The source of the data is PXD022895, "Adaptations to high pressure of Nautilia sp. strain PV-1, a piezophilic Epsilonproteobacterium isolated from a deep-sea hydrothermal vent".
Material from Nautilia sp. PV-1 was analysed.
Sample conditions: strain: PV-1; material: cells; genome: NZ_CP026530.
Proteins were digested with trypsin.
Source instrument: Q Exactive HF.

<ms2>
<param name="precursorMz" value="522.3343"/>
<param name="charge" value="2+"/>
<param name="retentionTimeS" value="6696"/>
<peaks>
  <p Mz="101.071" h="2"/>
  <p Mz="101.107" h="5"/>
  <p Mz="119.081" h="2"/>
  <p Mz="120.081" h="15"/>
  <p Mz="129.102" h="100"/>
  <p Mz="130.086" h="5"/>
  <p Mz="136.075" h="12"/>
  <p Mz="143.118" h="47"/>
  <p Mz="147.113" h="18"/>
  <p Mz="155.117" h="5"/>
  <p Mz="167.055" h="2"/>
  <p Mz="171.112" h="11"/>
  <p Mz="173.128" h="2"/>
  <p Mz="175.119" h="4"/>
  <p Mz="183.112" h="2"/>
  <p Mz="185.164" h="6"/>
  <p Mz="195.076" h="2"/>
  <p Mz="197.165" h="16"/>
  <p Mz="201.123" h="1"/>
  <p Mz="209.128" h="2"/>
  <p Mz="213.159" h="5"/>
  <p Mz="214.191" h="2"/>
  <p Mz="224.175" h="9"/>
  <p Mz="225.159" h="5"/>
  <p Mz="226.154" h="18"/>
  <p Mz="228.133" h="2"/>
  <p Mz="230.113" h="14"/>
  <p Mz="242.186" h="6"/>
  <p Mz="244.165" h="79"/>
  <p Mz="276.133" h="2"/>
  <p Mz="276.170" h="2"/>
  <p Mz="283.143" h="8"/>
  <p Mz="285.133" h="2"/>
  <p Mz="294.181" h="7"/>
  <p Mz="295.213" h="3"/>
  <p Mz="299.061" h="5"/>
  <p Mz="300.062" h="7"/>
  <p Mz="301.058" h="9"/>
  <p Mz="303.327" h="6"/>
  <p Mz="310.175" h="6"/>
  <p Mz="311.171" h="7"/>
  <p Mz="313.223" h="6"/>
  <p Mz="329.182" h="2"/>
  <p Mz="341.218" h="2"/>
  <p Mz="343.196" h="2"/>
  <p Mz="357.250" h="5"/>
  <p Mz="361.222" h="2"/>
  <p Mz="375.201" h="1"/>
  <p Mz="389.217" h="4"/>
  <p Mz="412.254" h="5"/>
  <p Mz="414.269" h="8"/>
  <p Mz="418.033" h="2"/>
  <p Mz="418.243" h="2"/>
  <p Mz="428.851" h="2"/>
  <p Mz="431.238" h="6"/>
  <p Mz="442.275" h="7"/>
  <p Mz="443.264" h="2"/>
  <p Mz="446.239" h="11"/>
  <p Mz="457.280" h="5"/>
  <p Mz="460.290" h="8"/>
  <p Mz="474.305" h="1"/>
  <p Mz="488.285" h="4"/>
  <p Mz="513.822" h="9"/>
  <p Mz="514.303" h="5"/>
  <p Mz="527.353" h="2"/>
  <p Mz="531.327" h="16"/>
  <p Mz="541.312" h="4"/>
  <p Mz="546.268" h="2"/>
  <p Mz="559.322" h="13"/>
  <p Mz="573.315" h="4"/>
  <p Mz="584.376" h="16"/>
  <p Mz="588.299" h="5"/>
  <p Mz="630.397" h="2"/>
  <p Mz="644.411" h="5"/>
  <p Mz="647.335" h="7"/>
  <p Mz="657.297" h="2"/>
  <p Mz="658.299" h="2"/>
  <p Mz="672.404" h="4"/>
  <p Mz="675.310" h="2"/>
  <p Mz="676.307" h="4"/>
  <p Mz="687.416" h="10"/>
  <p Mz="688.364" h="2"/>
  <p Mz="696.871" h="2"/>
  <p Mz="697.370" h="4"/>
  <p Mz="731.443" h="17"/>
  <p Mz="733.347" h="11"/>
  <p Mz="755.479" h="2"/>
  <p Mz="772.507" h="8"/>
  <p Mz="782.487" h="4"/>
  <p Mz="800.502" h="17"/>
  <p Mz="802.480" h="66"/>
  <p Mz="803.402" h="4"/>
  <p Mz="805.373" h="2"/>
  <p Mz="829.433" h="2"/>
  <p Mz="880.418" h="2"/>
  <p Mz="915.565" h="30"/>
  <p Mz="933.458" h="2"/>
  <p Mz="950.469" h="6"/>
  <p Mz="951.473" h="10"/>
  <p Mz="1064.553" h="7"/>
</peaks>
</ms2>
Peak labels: 147.113 (y1) | 244.165 (y2) | 357.250 (y3) | 414.269 (y4) | 527.353 (y5) | 584.376 (y6) | 731.443 (y7) | 802.480 (y8) | 915.565 (y9) | 242.186 (b2) | 313.223 (b3) | 460.290 (b4) | 630.397 (b6) | 687.416 (b7) | 800.502 (b8) | 129.102 (y1-H2O) | 130.086 (y1-NH3) | 226.154 (y2-H2O) | 224.175 (b2-H2O) | 225.159 (b2-NH3) | 295.213 (b3-H2O) | 443.264 (b4-NH3) | 782.487 (b8-H2O) | 101.107 (a1) | 214.191 (a2) | 772.507 (a8) | 513.822 (prec-NH3^2) | 143.118 (int(GL-CO)) | 171.112 (int(GL)) | 228.133 (int(GLG)) | 276.133 (int(AFG)) | 341.218 (int(GLGL)) | 375.201 (int(FGLG)) | 389.217 (int(LAFG)) | 120.081 (F immonium)
Peptide matches: {"KLAFGLGLPK": "high, 99%"}
Modifications: none
Precursor mass error: +0.1 ppm
Explained intensity: 63%
Bonds covered: 9 of 9
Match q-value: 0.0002
Protein: Succinate--CoA ligase [ADP-forming] subunit beta (sucC, B9L5I6)
Protein positions: 162-171
Measured neutral mass: 1042.654 Da
Order taken from the database: none